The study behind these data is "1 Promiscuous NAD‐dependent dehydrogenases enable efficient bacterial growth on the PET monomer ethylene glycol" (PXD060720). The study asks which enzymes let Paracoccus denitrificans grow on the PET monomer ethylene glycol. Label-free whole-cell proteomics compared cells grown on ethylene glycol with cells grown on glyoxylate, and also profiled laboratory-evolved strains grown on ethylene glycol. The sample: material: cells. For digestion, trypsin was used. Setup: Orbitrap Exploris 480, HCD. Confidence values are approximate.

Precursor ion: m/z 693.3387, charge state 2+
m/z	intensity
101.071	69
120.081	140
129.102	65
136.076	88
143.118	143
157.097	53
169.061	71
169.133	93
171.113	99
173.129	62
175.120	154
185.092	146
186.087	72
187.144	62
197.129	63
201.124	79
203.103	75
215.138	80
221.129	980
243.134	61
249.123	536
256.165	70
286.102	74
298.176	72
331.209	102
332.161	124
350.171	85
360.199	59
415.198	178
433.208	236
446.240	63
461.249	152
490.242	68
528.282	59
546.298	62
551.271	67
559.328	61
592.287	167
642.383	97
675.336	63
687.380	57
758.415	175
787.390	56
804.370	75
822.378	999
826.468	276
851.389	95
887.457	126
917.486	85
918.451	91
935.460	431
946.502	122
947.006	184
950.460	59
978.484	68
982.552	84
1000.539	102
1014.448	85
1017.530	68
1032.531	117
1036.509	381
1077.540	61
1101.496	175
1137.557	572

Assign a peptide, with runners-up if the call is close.
TFTTIETMTNAR
ID confidence: very strong

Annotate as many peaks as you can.
175.120 (y1); 360.199 (y3); 461.249 (y4); 592.287 (y5); 822.378 (y7); 935.460 (y8); 1036.509 (y9); 1137.557 (y10); 249.123 (b2); 350.171 (b3); 804.370 (y7-H2O); 332.161 (b3-H2O); 433.208 (b4-H2O); 546.298 (b5-H2O); 675.336 (b6-H2O); 221.129 (a2); 185.092 (internal TT-H2O); 187.144 (internal TI-CO); 197.129 (internal TI-H2O); 203.103 (internal TT); 215.138 (internal TI); 243.134 (internal IE); 120.081 (immonium F)
Further peaks fit a co-eluting peptide: ANPDRPAQGAVIEAQLDVGR, charge 3, m/z 693.03; its peaks: 186.087 (b2); 331.209 (y3); 446.240 (y4); 687.380 (y6); 758.415 (y7); 887.457 (y8); 1000.539 (y9); 1077.540 (b11)